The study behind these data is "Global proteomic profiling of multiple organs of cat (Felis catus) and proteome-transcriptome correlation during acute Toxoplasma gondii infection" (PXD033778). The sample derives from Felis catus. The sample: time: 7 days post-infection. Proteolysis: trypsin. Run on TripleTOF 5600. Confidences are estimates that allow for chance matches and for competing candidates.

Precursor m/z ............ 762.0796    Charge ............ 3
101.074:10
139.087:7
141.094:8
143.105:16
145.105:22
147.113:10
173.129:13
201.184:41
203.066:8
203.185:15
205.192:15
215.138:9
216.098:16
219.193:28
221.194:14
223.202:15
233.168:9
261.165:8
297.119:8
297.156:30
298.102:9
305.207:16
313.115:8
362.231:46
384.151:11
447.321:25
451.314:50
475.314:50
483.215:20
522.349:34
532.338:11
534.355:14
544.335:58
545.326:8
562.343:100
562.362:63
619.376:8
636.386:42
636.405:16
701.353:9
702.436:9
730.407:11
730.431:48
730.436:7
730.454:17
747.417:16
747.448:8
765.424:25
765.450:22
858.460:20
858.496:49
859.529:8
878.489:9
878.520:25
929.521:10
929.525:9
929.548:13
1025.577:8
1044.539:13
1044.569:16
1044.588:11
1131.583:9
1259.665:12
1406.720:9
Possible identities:
1. (+304.21)-GLSPAQADSQFLENAK(+304.21) [0.99]
Modified residues: an iTRAQ 8-plex tag on the N-terminus and an iTRAQ 8-plex tag on K16 | Chemical formula: C86[13C]14H162N26[15N]2O32 | Calculated mass: 2283.2320 Da | Precursor error: -6.6 ppm | Intensity explained: 52% | Bond coverage: 14 of 15 | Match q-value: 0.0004 | Protein: FERM domain-containing protein (EPB41L2, A0ABI7X4X9) | Position in protein: 375-390 | Protein's organism: Felis catus
Peak identities:
203.066  int. DS
216.098  int. SQ
297.156  int. PAQ
362.231  b(1)
447.321  a(2)
451.314  y(1)
475.314  b(2)
483.215  int. PAQAD
522.349  y(2)
534.355  a(3)
544.335  b(3)-H2O
562.343  b(3)
619.376  y(3)-NH3
636.405  y(3)
702.436  a(5)
730.436  b(5)
747.417  y(4)-H2O
765.450  y(4)
858.496  b(6)
878.520  y(5)
929.525  b(7)
1025.577  y(6)
1044.569  b(8)
1131.583  b(9)
1259.665  b(10)
1406.720  b(11)